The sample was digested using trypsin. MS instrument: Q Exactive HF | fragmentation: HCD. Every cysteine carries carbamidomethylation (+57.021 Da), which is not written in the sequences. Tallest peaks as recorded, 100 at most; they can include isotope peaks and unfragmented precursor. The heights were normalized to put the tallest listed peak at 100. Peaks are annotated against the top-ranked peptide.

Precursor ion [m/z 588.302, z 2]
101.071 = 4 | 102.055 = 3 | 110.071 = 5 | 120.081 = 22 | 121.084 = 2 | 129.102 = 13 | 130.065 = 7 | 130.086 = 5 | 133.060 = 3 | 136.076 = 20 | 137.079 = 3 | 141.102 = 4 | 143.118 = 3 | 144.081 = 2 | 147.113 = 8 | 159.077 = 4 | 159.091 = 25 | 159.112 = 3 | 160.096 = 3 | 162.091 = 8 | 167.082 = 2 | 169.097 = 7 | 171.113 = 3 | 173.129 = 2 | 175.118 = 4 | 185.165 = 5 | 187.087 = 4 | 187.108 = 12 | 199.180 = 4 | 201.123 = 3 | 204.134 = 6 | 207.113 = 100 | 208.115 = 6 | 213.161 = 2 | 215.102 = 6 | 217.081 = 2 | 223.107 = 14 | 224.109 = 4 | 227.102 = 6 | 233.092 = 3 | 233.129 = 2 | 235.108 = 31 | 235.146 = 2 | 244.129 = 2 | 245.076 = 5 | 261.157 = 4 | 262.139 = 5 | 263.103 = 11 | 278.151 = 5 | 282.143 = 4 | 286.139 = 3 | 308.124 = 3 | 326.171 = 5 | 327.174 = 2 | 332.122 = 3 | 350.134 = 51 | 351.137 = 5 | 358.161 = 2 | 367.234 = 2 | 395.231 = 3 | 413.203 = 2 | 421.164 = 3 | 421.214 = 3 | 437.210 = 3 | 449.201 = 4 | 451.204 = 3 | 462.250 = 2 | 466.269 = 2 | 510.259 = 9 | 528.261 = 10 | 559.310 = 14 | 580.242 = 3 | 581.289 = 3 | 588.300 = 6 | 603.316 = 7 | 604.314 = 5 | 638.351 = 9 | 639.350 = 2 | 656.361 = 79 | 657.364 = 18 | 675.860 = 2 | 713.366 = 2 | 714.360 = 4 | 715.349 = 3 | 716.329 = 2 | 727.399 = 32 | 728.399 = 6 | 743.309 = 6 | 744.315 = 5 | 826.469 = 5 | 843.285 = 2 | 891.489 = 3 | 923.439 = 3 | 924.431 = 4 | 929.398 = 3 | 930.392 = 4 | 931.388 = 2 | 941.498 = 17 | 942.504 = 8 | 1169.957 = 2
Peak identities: 147.113 is y1 +K, 262.139 is y2 +D, 462.250 is y4 +SI, 559.310 is y5 +P, 656.361 is y6 +P, 727.399 is y7 +A, 826.469 is y8 +V, 941.498 is y9 +D, 235.108 is b2 +SF, 350.134 is b3 +D, 449.201 is b4 +V, 129.102 is y1-H2O, 130.086 is y1-NH3, 244.129 is y2-H2O, 638.351 is y6-H2O, 332.122 is b3-H2O, 207.113 is a2, 588.300 is parent 2+, 141.102 is internal AP-CO, 143.118 is internal VA-CO, 169.097 is internal AP, 171.113 is internal VA, 173.129 is internal SI-CO, 187.108 is internal DV-CO, 201.123 is internal SI, 215.102 is internal DV, 263.103 is internal FD, 282.143 is internal PPS, 286.139 is internal DVA, 395.231 is internal PPSI, 413.203 is internal PSID, 510.259 is internal PPSID, 120.081 is imm(F), 121.084 is imm(F) M+1, 208.115 is a2 M+1, 351.137 is b3 M+1, 639.350 is y6-H2O M+1, 657.364 is y6 M+1, 728.399 is y7 M+1, 942.504 is y9 M+1
Assignment: SFDVAPPSIDK, 0.99
Backbone bonds with an ion: 8 of 10; Observed mass: 1174.589 Da; Residues whose order the peaks leave open: S1-F2, S8-I9